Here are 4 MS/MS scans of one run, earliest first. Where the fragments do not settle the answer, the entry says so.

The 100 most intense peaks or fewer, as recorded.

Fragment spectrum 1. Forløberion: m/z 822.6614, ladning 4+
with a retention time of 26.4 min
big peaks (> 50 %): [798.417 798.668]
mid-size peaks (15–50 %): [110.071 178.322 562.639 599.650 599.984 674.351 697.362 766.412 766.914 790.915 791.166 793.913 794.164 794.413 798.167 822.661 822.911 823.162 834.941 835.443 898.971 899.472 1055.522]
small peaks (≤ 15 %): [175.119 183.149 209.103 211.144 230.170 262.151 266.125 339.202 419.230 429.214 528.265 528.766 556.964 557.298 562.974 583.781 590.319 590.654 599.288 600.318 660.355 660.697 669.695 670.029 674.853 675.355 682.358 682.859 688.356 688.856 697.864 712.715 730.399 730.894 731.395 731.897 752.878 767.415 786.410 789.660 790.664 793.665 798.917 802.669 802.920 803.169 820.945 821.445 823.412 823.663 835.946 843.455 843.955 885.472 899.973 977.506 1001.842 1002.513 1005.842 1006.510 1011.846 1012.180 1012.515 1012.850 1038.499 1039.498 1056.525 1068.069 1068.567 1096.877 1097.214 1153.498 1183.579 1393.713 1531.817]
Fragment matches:
- immonium H, 110.071
- y1, 175.119
- tag ion, 230.170
- y2, 262.151
- internal-QPL, 339.202
- b5^2, 419.230
- y8-H3PO4^2, 429.214
- y10-H3PO4^2, 528.265
- y10-H3PO4^2 13C, 528.766
- b13^3, 556.964
- b13^3 13C, 557.298
- b14^3, 599.650
- b14^3 13C, 599.984
- b14^3 13C2, 600.318
- b16^3, 669.695
- b16^3 13C, 670.029
- b10^2, 674.351
- b10^2 13C, 674.853
- b10^2 13C2, 675.355
- y13-H3PO4^2, 697.362
- y13-H3PO4^2 13C, 697.864
- b11^2, 730.894
- b11^2 13C, 731.395
- b11^2 13C2, 731.897
- b12^2, 766.412
- b12^2 13C, 766.914
- b12^2 13C2, 767.415
- precursor-H3PO4^4, 798.167
- precursor-H3PO4^4 13C, 798.417
- precursor-H3PO4^4 13C2, 798.668
- precursor-H3PO4^4 13C3, 798.917
- precursor^4, 822.661
- precursor^4 13C, 822.911
- precursor^4 13C2, 823.162
- precursor^4 13C3, 823.412
- b13^2, 834.941
- b13^2 13C, 835.443
- b13^2 13C2, 835.946
- b14^2, 898.971
- b14^2 13C, 899.472
- b14^2 13C2, 899.973
- b26^3, 1038.499
- y10-H3PO4, 1055.522
- y10-H3PO4 13C, 1056.525
- b17^2, 1068.069
- b17^2 13C, 1068.567
- y10, 1153.498
- y11-H3PO4, 1183.579
- y13-H3PO4, 1393.713
- b12, 1531.817
Suggested sequence: (+229.16)-QGHREPVQGEIAHQPLQPTGPSS(+79.97)RESR
Certainty: 0.40
Close rivals: (+229.16)-QGHREPVQGEIAHQPLQPTGPS(+79.97)SRESR 0.35; (+229.16)-QGHREPVQGEIAHQPLQPT(+79.97)GPSSRESR 0.20
The peaks do not settle the modification site.

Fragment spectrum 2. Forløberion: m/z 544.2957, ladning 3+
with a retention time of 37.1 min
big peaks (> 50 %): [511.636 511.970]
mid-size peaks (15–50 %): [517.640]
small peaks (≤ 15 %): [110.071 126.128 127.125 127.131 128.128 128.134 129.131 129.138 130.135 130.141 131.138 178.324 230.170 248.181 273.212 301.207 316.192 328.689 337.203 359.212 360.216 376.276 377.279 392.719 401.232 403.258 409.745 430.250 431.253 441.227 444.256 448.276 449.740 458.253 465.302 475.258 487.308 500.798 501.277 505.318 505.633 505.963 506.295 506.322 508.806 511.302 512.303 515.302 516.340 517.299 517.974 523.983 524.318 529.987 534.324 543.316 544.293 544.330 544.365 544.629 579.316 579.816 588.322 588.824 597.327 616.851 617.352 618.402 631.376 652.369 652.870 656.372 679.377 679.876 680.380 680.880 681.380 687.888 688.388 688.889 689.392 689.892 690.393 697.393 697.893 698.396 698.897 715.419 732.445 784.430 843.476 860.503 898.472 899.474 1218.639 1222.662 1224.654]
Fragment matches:
- reporter ion, 126.128
- reporter ion, 127.125
- reporter ion, 127.131
- reporter ion, 128.128
- reporter ion, 128.134
- reporter ion, 129.131
- reporter ion, 129.138
- reporter ion, 130.135
- reporter ion, 130.141
- reporter ion, 131.138
- tag ion, 230.170
- a1, 273.212
- b1, 301.207
- b4-H3PO4^2, 337.203
- y1, 376.276
- y1 13C, 377.279
- b5-H3PO4^2, 401.232
- b2, 448.276
- b6-H3PO4^2, 458.253
- y2-H2O, 487.308
- y2, 505.318
- y6^2, 508.806
- precursor-H3PO4^3, 511.636
- precursor-H3PO4^3 13C, 511.970
- precursor-H3PO4^3 13C2, 512.303
- b3-H3PO4, 517.299
- precursor^3, 544.293
- precursor^3 13C, 544.629
- b8-H3PO4^2, 579.316
- b8-H3PO4^2 13C, 579.816
- y8-H3PO4^2, 616.851
- y8-H3PO4^2 13C, 617.352
- y3, 618.402
- y4-NH3, 715.419
- y4, 732.445
- y5-NH3, 843.476
- y5, 860.503
Suggested sequence: (+229.16)-AFS(+79.97)RQNIEK(+229.16)
Certainty: 0.99
Modifications: a TMT 6/10/11-plex tag on the N-terminus, phosphorylation on S3 and a TMT 6/10/11-plex tag on K9
Monoisotopic mass: 1629.8646 Da
Precursor error: +0.4 ppm
Explained intensity: 61%
Order not fixed by the main ion series: none

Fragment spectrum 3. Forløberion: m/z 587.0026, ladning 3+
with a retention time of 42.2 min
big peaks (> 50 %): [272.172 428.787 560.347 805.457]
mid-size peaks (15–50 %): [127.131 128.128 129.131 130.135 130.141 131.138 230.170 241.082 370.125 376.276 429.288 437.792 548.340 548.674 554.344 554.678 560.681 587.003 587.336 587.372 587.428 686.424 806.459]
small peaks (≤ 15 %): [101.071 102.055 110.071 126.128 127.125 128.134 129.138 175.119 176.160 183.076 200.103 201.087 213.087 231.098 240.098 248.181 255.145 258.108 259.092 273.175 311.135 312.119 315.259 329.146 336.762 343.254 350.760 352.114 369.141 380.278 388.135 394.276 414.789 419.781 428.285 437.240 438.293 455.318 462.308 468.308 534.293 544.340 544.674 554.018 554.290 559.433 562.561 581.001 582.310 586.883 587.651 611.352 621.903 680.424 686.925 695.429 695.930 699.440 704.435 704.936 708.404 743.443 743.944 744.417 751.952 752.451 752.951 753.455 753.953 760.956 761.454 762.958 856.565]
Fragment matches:
- immonium E, 102.055
- reporter ion, 126.128
- reporter ion, 127.125
- reporter ion, 127.131
- reporter ion, 128.128
- reporter ion, 128.134
- reporter ion, 129.131
- reporter ion, 129.138
- reporter ion, 130.135
- reporter ion, 130.141
- reporter ion, 131.138
- y1, 175.119
- tag ion, 230.170
- y2-NH3, 255.145
- y2, 272.172
- y2 13C, 273.175
- a1, 315.259
- b1, 343.254
- b2^2, 350.760
- b3^2, 394.276
- b4-H3PO4^2, 428.787
- b4-H3PO4^2 13C, 429.288
- internal-PPLE, 437.240
- internal-PPPLE, 534.293
- precursor-H3PO4^3, 554.344
- precursor-H3PO4^3 13C, 554.678
- precursor-H2O^3, 581.001
- precursor^3, 587.003
- precursor^3 13C, 587.336
- y5, 611.352
- b9-H3PO4^2, 695.429
- b9-H3PO4^2 13C, 695.930
- y6, 708.404
- b9^2, 744.417
- y7, 805.457
- y7 13C, 806.459
- b4-H3PO4, 856.565
Suggested sequence: (+229.16)-LK(+229.16)SS(+79.97)PPPLEPR
Certainty: 0.98
Modifications: a TMT 6/10/11-plex tag on the N-terminus, a TMT 6/10/11-plex tag on K2 and phosphorylation on S4
Monoisotopic mass: 1757.9847 Da
Precursor error: +0.7 ppm
Explained intensity: 53%
Order not fixed by the main ion series: P7-E9

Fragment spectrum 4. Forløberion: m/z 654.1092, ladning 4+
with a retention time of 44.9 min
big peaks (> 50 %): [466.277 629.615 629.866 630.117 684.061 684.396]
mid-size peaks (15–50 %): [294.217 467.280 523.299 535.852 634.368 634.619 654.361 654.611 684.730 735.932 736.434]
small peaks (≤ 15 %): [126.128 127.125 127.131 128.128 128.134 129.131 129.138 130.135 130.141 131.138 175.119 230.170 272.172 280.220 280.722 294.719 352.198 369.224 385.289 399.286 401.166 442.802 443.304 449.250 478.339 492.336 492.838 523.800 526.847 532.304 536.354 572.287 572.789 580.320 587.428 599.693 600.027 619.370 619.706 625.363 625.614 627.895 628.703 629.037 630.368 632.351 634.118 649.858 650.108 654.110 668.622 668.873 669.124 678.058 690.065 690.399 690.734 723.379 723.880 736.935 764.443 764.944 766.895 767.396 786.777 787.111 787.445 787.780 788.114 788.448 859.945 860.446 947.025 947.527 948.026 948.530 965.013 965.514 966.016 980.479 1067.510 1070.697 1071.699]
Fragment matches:
- reporter ion, 126.128
- reporter ion, 127.125
- reporter ion, 127.131
- reporter ion, 128.128
- reporter ion, 128.134
- reporter ion, 129.131
- reporter ion, 129.138
- reporter ion, 130.135
- reporter ion, 130.141
- reporter ion, 131.138
- y1, 175.119
- tag ion, 230.170
- y2, 272.172
- b1^2, 294.217
- b1^2 13C, 294.719
- y3-NH3, 352.198
- y3, 369.224
- b3^2, 399.286
- internal-PSTD, 401.166
- b4^2, 442.802
- b4^2 13C, 443.304
- y4-NH3, 449.250
- y4, 466.277
- y4 13C, 467.280
- b5^2, 492.336
- b5^2 13C, 492.838
- y10-H3PO4^2, 523.299
- y10-H3PO4^2 13C, 523.800
- b6-H2O^2, 526.847
- b6^2, 535.852
- b6^2 13C, 536.354
- y10^2, 572.287
- y10^2 13C, 572.789
- b1, 587.428
- b13^3, 599.693
- b13^3 13C, 600.027
- b8^2, 627.895
- b14^3, 628.703
- b14^3 13C, 629.037
- precursor-H3PO4^4, 629.615
- precursor-H3PO4^4 13C, 629.866
- precursor-H3PO4^4 13C2, 630.117
- precursor-H3PO4^4 13C3, 630.368
- y6-H3PO4, 632.351
- precursor-NH3^4, 649.858
- precursor-NH3^4 13C, 650.108
- precursor^4, 654.110
- precursor^4 13C, 654.361
- precursor^4 13C2, 654.611
- y14-H3PO4^2, 723.379
- y14-H3PO4^2 13C, 723.880
- b10^2, 735.932
- b10^2 13C, 736.434
- b10^2 13C2, 736.935
- b11^2, 764.443
- b11^2 13C, 764.944
- y15-H3PO4^2, 766.895
- y15-H3PO4^2 13C, 767.396
- y17-H3PO4^2, 859.945
- y17-H3PO4^2 13C, 860.446
- y19-H3PO4^2, 965.013
- y19-H3PO4^2 13C, 965.514
- y19-H3PO4^2 13C2, 966.016
- b6, 1070.697
- b6 13C, 1071.699
Suggested sequence: (+229.16)-K(+229.16)PLSVSPSTDGLRSPS(+79.97)PPPR
Certainty: 0.80
Close rivals: (+229.16)-K(+229.16)PLSVSPSTDGLRS(+79.97)PSPPPR 0.20
The peaks do not settle the modification site.

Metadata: Origin (species): Mus musculus. Sample conditions: strain: C57BL/6J; material: quadriceps muscle; extract: TiO2 phosphopeptide enrichment (acetyl-lysine flow-through); sex: male; mixed groups: young, aged, aged + Corylin, pooled reference. The digest was prepared with trypsin. Instrument for these spectra: Orbitrap Fusion Lumos.